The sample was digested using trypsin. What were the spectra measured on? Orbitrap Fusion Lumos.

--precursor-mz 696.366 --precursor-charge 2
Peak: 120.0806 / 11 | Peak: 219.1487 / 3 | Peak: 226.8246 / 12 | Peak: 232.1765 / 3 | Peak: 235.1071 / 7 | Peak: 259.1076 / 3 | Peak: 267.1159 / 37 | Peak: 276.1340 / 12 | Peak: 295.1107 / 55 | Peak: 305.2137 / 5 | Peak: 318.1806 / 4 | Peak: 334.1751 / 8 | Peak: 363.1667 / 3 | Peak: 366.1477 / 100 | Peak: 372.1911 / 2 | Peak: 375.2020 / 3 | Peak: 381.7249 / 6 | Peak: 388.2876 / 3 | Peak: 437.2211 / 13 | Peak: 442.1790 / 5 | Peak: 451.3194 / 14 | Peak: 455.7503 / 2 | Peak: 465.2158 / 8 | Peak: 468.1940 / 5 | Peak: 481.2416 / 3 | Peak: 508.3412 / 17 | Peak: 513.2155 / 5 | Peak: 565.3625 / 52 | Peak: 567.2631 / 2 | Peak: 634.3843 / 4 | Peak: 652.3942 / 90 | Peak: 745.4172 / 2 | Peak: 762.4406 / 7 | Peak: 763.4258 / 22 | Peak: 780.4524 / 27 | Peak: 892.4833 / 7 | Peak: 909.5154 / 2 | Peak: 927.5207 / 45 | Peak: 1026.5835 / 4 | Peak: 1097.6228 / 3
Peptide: MYAVFQSGGK[+304.2071]
Certainty: 99%
Intensity explained: 91%
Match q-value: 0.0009
Measured neutral mass: 1390.717 Da
Fragment matches:
- y1, 451.3194
- y2, 508.3412
- y3, 565.3625
- y4, 652.3942
- y5, 780.4524
- y6, 927.5207
- y7, 1026.5835
- y8, 1097.6228
- b2, 295.1107
- b3, 366.1477
- b4, 465.2158
- y4-H2O, 634.3843
- y5-H2O, 762.4406
- y5-NH3, 763.4258
- y5-H2O++, 381.7249
- y6-H2O, 909.5154
- y6-NH3++, 455.7503
- a2, 267.1159
- a4, 437.2211
- int(YA), 235.1071
- int(FQ), 276.1340
- int(AVF), 318.1806
- int(YAV), 334.1751
- int(FQS), 363.1667
- int(VFQ), 375.2020
- int(YAVF), 481.2416
- imm. F, 120.0806
- tag ion, 305.2137